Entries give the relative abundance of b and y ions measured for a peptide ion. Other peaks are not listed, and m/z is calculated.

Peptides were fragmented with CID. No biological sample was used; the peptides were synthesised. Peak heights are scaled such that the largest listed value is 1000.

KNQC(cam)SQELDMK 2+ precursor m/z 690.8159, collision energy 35
	243.145  35 "b(2)"
	278.153  380 "y(2)"
	371.204  14 "b(3)"
	382.186  2 "y(6)²⁺"
	393.180  88 "y(3)"
	438.187  11 "b(7)²⁺"
	494.729  3 "b(8)²⁺"
	506.264  124 "y(4)"
	531.234  18 "b(4)"
	552.243  21 "b(9)²⁺"
	569.747  16 "y(9)²⁺"
	618.266  48 "b(5)"
	626.768  153 "y(10)²⁺"
	635.307  74 "y(5)"
	746.325  47 "b(6)"
	763.365  28 "y(6)"
	850.398  121 "y(7)"
	875.368  116 "b(7)"
	988.452  93 "b(8)"
	1010.428  190 "y(8)"
	1103.479  1000 "b(9)"
	1138.487  98 "y(9)"
	1234.519  136 "b(10)"
	1252.530  421 "y(10)"

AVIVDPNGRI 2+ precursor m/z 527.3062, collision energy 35
	171.113  93 "b(2)"
	278.664  6 "y(5)²⁺"
	284.197  387 "b(3)"
	288.203  5 "y(2)"
	336.177  17 "y(6)²⁺"
	345.224  12 "y(3)"
	383.265  308 "b(4)"
	385.711  17 "y(7)²⁺"
	442.253  1000 "y(8)²⁺"
	459.267  14 "y(4)"
	461.759  173 "b(9)²⁺"
	491.788  17 "y(9)²⁺"
	498.292  331 "b(5)"
	556.320  629 "y(5)"
	595.345  7 "b(6)"
	671.347  890 "y(6)"
	709.388  7 "b(7)"
	766.409  6 "b(8)"
	770.416  694 "y(7)"
	883.500  308 "y(8)"
	922.510  20 "b(9)"
	982.568  1 "y(9)"

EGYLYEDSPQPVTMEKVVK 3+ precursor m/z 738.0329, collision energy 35
	246.181  9 "y(2)"
	345.250  1 "y(3)"
	350.135  41 "b(3)"
	367.217  4 "y(6)²⁺"
	463.219  37 "b(4)"
	467.276  3 "y(8)²⁺"
	473.345  15 "y(4)"
	515.802  82 "y(9)²⁺"
	602.387  25 "y(5)"
	626.282  50 "b(5)"
	628.358  99 "y(11)²⁺"
	671.874  170 "y(12)²⁺"
	729.387  269 "y(13)²⁺"
	733.428  7 "y(6)"
	755.325  9 "b(6)"
	793.908  964 "y(14)²⁺"
	834.475  21 "y(7)"
	870.352  16 "b(7)"
	875.440  1000 "y(15)²⁺"
	931.982  240 "y(16)²⁺"
	934.425  12 "b(16)²⁺"
	957.384  9 "b(8)"
	983.959  7 "b(17)²⁺"
	1030.597  14 "y(9)"
	1033.493  4 "b(18)²⁺"
	1042.024  5 "y(18)²⁺"
	1054.436  3 "b(9)"
	1182.495  4 "b(10)"
	1255.708  5 "y(11)"
	1279.548  55 "b(11)"
	1342.740  2 "y(12)"
	1378.616  3 "b(12)"

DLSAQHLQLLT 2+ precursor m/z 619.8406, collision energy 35
	229.118  9 "b(2)"
	233.150  34 "y(2)"
	316.150  6 "b(3)"
	346.234  31 "y(3)"
	383.198  2 "b(7)²⁺"
	387.187  3 "b(4)"
	447.227  10 "b(8)²⁺"
	462.269  2 "y(8)²⁺"
	474.292  20 "y(4)"
	503.769  230 "b(9)²⁺"
	505.785  35 "y(9)²⁺"
	515.246  13 "b(5)"
	560.311  1000 "b(10)²⁺"
	562.327  18 "y(10)²⁺"
	587.376  16 "y(5)"
	652.305  8 "b(6)"
	724.435  10 "y(6)"
	765.389  26 "b(7)"
	852.494  10 "y(7)"
	893.448  170 "b(8)"
	923.531  10 "y(8)"
	1006.532  188 "b(9)"
	1010.563  23 "y(9)"
	1119.616  15 "b(10)"
	1123.647  1 "y(10)"

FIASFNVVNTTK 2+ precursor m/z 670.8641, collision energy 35
	248.160  17 "y(2)"
	261.160  219 "b(2)"
	331.198  3 "y(6)²⁺"
	332.197  81 "b(3)"
	349.208  52 "y(3)"
	419.229  54 "b(4)"
	461.753  20 "y(8)²⁺"
	463.251  236 "y(4)"
	505.269  5 "y(9)²⁺"
	540.788  113 "y(10)²⁺"
	562.320  277 "y(5)"
	566.297  46 "b(5)"
	597.330  45 "y(11)²⁺"
	661.388  328 "y(6)"
	680.340  7 "b(6)"
	775.431  331 "y(7)"
	779.409  76 "b(7)"
	878.477  87 "b(8)"
	922.499  232 "y(8)"
	992.520  53 "b(9)"
	1009.531  349 "y(9)"
	1080.568  1000 "y(10)"
	1093.568  30 "b(10)"
	1193.652  8 "y(11)"
	1194.615  21 "b(11)"

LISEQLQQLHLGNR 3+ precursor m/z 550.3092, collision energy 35
	175.119  1 "y(1)"
	227.175  41 "b(2)"
	230.137  1 "y(4)²⁺"
	289.162  1 "y(2)"
	298.667  4 "y(5)²⁺"
	314.207  6 "b(3)"
	346.183  5 "y(3)"
	355.209  7 "y(6)²⁺"
	419.238  17 "y(7)²⁺"
	443.250  4 "b(4)"
	459.267  7 "y(4)"
	483.267  26 "y(8)²⁺"
	539.809  29 "y(9)²⁺"
	571.309  5 "b(5)"
	595.830  16 "b(10)²⁺"
	596.326  8 "y(5)"
	603.839  44 "y(10)²⁺"
	652.372  2 "b(11)²⁺"
	668.360  40 "y(11)²⁺"
	684.393  9 "b(6)"
	709.410  5 "y(6)"
	711.876  1000 "y(12)²⁺"
	737.904  1 "b(13)²⁺"
	768.418  29 "y(13)²⁺"
	812.451  4 "b(7)"
	837.469  2 "y(7)"
	940.510  1 "b(8)"
	965.528  2 "y(8)"
	1053.594  1 "b(9)"
	1078.612  1 "y(9)"
	1190.653  1 "b(10)"
	1206.670  1 "y(10)"

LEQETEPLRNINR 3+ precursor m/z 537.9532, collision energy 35
	175.119  1 "y(1)"
	201.627  1 "y(3)²⁺"
	243.134  97 "b(2)"
	289.162  3 "y(2)"
	336.699  5 "y(5)²⁺"
	371.193  25 "b(3)"
	393.241  1 "y(6)²⁺"
	402.246  1 "y(3)"
	441.767  77 "y(7)²⁺"
	500.235  29 "b(4)"
	506.288  54 "y(8)²⁺"
	516.289  5 "y(4)"
	548.785  4 "b(9)²⁺"
	556.812  91 "y(9)²⁺"
	601.283  4 "b(5)"
	605.807  1 "b(10)²⁺"
	621.333  126 "y(10)²⁺"
	662.349  2 "b(11)²⁺"
	672.390  1 "y(5)"
	685.363  1000 "y(11)²⁺"
	719.370  1 "b(12)²⁺"
	730.325  8 "b(6)"
	749.884  111 "y(12)²⁺"
	827.378  1 "b(7)"
	882.527  1 "y(7)"
	940.462  1 "b(8)"

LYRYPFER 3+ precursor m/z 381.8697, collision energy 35
	152.584  1 "y(2)²⁺"
	175.119  28 "y(1)"
	217.132  10 "b(3)²⁺"
	226.119  1 "y(3)²⁺"
	274.645  125 "y(4)²⁺"
	277.155  51 "b(2)"
	298.663  62 "b(4)²⁺"
	304.162  124 "y(2)"
	347.190  116 "b(5)²⁺"
	356.177  9 "y(5)²⁺"
	420.724  68 "b(6)²⁺"
	433.256  24 "b(3)"
	434.227  538 "y(6)²⁺"
	451.230  161 "y(3)"
	485.245  12 "b(7)²⁺"
	515.759  1000 "y(7)²⁺"
	548.283  110 "y(4)"
	596.319  74 "b(4)"
	693.372  6 "b(5)"
	711.346  7 "y(5)"
	840.440  1 "b(6)"

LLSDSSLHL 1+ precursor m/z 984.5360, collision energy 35
	314.207  2 "b(3)"
	382.245  52 "y(3)"
	429.234  14 "b(4)"
	469.277  37 "y(4)"
	516.266  13 "b(5)"
	556.309  196 "y(5)"
	603.298  55 "b(6)"
	671.336  84 "y(6)"
	716.383  93 "b(7)"
	758.368  171 "y(7)"
	853.441  1000 "b(8)"
	871.452  202 "y(8)"